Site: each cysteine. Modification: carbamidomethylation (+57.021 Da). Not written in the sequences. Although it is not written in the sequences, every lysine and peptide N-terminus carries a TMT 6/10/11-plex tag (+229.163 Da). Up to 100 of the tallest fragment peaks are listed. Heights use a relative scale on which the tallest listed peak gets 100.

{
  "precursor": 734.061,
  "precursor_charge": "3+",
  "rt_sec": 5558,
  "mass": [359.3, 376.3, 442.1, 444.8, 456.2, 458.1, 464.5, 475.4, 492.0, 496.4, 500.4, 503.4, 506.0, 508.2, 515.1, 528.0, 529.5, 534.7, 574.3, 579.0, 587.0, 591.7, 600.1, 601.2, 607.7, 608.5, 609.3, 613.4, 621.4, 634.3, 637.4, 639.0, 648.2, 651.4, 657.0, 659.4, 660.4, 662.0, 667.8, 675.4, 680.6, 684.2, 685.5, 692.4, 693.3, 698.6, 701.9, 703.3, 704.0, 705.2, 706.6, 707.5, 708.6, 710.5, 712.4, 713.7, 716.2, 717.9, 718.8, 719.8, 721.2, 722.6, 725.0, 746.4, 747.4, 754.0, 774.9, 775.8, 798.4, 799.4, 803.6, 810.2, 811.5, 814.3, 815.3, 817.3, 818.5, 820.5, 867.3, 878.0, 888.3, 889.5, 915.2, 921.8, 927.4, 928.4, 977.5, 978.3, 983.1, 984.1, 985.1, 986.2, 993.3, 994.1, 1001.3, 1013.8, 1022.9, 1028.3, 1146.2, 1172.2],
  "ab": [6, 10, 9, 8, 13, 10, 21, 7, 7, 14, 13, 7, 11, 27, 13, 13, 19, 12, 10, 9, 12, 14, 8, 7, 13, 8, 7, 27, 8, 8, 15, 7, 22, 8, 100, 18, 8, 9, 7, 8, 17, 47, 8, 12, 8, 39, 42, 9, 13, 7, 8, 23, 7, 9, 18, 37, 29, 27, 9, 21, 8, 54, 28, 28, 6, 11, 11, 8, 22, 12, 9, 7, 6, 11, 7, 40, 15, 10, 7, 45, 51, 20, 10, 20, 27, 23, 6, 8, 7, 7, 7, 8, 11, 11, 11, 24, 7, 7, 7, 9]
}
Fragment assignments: 359.3 is y3 | 496.4 is y4 | 587.0 is y11 2+ | 613.4 is b4 | 637.4 is y12 2+ | 657.0 is b11 2+ | 659.4 is y5 | 660.4 is y5 13C | 684.2 is b5 | 692.4 is b12 2+ | 701.9 is y13 2+ | 746.4 is y6 | 747.4 is y6 13C | 798.4 is b6 | 799.4 is b6 13C | 817.3 is y7 | 888.3 is y8 | 889.5 is y8 13C | 915.2 is y17 2+ | 927.4 is b7 | 1001.3 is y9 | 1013.8 is b18 2+ | 1028.3 is b8
What it could be: {"AAQIANETGNLAASYHLAR": "confident, 99%"}
Chemical formula: C92[13C]4H155N28[15N]O30; Matched intensity: 36%; Backbone bonds with an ion: 14 of 18; Measured neutral mass: 2199.161 Da; Stretches of unproven order: A1-A2, Q3-I4, G9-N10, L17-A18

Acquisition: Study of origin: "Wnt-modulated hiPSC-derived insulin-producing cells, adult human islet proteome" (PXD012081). The sample analysed here came from Homo sapiens. Recorded for this sample: run type: fraction series; material: hiPSC-derived pancreatic endocrine cells and adult pancreatic islets (mixed in TMT pool); extract: basic pH reversed-phase peptide fraction. The digesting enzyme was trypsin. Which instrument and fragmentation? Orbitrap Fusion and CID. Fragment masses are of low resolution, good to about 0.5 m/z.